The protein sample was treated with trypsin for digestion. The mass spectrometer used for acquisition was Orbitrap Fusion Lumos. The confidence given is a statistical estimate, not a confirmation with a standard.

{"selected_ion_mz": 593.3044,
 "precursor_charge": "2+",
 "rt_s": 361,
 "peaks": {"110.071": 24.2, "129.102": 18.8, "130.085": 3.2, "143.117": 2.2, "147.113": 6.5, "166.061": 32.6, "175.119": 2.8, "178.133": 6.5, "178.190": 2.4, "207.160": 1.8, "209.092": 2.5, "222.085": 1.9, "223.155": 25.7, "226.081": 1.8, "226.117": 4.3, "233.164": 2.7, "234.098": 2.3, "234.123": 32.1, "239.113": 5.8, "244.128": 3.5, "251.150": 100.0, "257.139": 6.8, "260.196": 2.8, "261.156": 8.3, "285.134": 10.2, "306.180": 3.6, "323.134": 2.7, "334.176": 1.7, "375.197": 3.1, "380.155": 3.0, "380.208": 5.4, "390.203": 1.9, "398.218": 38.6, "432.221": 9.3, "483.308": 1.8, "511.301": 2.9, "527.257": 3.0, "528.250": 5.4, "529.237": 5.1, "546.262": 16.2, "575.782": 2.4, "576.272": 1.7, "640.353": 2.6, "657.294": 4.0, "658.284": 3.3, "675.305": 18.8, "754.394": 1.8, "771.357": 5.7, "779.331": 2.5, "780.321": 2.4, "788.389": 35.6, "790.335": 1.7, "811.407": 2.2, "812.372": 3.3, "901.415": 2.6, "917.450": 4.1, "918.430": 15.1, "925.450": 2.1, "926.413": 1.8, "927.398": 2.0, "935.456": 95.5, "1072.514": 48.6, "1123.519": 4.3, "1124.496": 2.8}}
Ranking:
1) LHFLENGNNK 0.99
Molecular formula: C52H80N16O16 | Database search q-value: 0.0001 | Precursor neutral mass: 1184.594 Da
Explained peaks: [(110.071, "H immonium"), (129.102, "y1-H2O"), (130.085, "y1-NH3"), (147.113, "y1"), (223.155, "a2"), (244.128, "y2-NH3"), (251.150, "b2"), (257.139, "internal HF-CO"), (261.156, "y2"), (285.134, "internal HF"), (375.197, "y3"), (380.208, "b3-H2O"), (390.203, "internal FLE"), (398.218, "b3"), (432.221, "y4"), (483.308, "a4"), (511.301, "b4"), (527.257, "internal HFLE"), (528.250, "y9-NH3(2+)"), (529.237, "y5-NH3"), (546.262, "y5"), (657.294, "y6-H2O"), (658.284, "y6-NH3"), (675.305, "y6"), (754.394, "b6"), (771.357, "y7-NH3"), (788.389, "y7"), (811.407, "b7"), (917.450, "y8-H2O"), (918.430, "y8-NH3"), (925.450, "b8"), (935.456, "y8"), (1072.514, "y9")]